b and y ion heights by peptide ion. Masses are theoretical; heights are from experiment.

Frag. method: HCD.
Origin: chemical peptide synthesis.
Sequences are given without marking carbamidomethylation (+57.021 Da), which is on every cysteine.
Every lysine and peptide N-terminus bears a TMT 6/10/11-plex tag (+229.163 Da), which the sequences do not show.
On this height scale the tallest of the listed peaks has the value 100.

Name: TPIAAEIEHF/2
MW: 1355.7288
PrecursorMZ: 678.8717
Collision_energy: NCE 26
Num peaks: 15
303.145 40 y2
331.218 15 b1
432.188 10 y3
541.355 4 b3
545.272 6 y4
596.332 65 b9^2+
612.392 7 b4
674.314 3 y5
683.429 9 b5
745.352 2 y6
812.472 36 b6
816.389 2 y7
925.556 27 b7
1026.526 19 y9
1054.598 100 b8

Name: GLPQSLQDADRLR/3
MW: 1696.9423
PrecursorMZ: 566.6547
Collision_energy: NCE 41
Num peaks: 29
175.119 29 y1
222.656 37 y3^2+
280.169 2 y4^2+
287.192 19 b1
288.203 13 y2
315.688 35 y5^2+
373.201 3 y6^2+
400.276 100 b2
437.230 2 y7^2+
444.304 11 y3
493.773 3 y8^2+
497.328 3 b3
537.289 3 y9^2+
559.331 1 y4
601.318 1 y10^2+
625.387 24 b4
630.368 6 y5
649.844 20 y11^2+
705.881 5 b11^2+
706.386 5 y12^2+
712.419 25 b5
745.395 3 y6
762.423 3 b12^2+
825.503 4 b6
873.454 3 y7
953.562 2 b7
1068.589 4 b8
1073.570 2 y9
1254.653 3 b10

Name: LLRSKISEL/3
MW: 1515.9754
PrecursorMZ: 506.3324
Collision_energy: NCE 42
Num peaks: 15
132.102 42 y1
261.145 2 y2
306.723 28 b3^2+
343.254 100 b1
348.177 9 y3
350.239 7 b4^2+
456.338 56 b2
528.868 12 b5^2+
531.329 16 y7^2+
587.871 35 y8^2+
612.439 5 b3
699.471 30 b4
818.518 5 y5
905.551 12 y6
1174.736 2 y8

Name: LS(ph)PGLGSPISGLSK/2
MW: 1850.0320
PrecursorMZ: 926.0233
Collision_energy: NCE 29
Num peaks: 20
343.254 24 b1
376.276 33 y1
463.308 20 y2
510.253 62 b2
576.392 4 y3
633.413 13 y4
664.327 8 b4
720.445 19 y5
777.411 26 b5
833.529 2 y6
834.432 9 b6
921.464 8 b7
930.582 40 y7
1017.614 10 y8
1074.636 31 y9
1131.601 4 b9
1187.720 8 y10
1244.741 4 y11
1341.794 100 y12
1388.739 3 b12